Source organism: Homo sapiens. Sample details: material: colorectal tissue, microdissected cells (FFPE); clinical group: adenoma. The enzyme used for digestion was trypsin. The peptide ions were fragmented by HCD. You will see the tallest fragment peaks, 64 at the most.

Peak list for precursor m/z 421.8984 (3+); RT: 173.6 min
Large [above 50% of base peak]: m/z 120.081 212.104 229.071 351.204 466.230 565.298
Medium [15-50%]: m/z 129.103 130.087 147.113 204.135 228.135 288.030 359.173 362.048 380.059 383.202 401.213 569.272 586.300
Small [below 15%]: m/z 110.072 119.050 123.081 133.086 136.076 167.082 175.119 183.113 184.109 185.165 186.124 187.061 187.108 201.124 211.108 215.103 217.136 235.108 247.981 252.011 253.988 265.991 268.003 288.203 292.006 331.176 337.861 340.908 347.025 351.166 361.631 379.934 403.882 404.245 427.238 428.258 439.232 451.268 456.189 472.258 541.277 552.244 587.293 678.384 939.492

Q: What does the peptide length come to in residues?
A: The peptide is 11 residues long.

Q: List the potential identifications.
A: LNPNFLVDFGK (high)

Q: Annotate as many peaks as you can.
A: {"120.081": "imm(F)", "212.104": "NP internal", "351.204": "y(3)", "565.298": "y(5)", "466.230": "y(4)", "204.135": "y(2)", "359.173": "PNF internal", "129.103": "y(1)-H2O", "147.113": "y(1)", "586.300": "b(5)", "569.272": "b(5)-NH3", "228.135": "b(2)", "130.087": "y(1)-NH3", "472.258": "PNFL internal", "211.108": "b(2)-NH3", "186.124": "y(2)-H2O", "678.384": "y(6)", "439.232": "b(4)", "184.109": "NP-CO internal", "215.103": "VD internal", "939.492": "y(8)", "187.108": "y(2)-NH3"}

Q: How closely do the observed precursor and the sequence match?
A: We calculate m/z 421.8959, so the error is +5.9 ppm.

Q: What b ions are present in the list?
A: b2, b4 and b5.

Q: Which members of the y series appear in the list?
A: y1, y2, y3, y4, y5, y6 and y8.

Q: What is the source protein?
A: Methanethiol oxidase (SELENBP1, Q13228), residues 438 to 448.